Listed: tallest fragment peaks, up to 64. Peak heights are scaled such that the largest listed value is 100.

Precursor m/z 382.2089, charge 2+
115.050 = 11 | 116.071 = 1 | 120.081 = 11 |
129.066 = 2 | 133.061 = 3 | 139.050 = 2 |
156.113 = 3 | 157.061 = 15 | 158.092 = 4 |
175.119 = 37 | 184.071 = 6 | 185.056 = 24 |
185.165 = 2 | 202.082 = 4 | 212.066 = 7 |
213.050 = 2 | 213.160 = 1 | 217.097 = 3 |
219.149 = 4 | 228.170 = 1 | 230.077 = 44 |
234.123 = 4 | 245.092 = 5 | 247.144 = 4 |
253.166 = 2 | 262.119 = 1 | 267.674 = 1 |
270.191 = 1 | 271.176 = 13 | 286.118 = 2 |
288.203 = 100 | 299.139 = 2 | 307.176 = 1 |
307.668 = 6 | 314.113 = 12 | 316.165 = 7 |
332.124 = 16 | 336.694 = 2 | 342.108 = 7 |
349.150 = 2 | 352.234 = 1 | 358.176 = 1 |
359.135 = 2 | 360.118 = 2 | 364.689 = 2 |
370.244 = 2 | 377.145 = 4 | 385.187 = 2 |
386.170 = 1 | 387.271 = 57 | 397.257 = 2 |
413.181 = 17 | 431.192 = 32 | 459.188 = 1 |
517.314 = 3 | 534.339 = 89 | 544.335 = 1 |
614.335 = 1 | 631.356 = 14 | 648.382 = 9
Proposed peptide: N[+0.9840]NFVIR
Match confidence: 0.98
Chemical formula: C34H54N10O10; Calculated monoisotopic mass: 762.4024 Da; Error: +1.1 ppm; Explained intensity: 69%; Bond coverage: 5 of 5; Protein: EGF-containing fibulin-like extracellular matrix protein 1 (EFEMP1, Q12805); Protein's organism: Homo sapiens
Matched peaks:
y1 175.119
y2 288.203
y3 387.271
y4 534.339
y4^2+ 267.674
y5 648.382
b2 230.077
b3 377.145
y1-NH3 158.092
y2-H2O 270.191
y2-NH3 271.176
y3-NH3 370.244
y4-NH3 517.314
y5-NH3 631.356
b2-H2O 212.066
b2-NH3 213.050
b3-H2O 359.135
b3-NH3 360.118
b4-NH3 459.188
a2 202.082
a3 349.150
internal VI-CO 185.165
internal VI 213.160
internal FV-CO 219.149
internal NF-CO 234.123
internal FV 247.144
internal NF 262.119
imm(F) 120.081

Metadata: Sample source (organism): Homo sapiens. Digest: trypsin. Precursors were fragmented using HCD.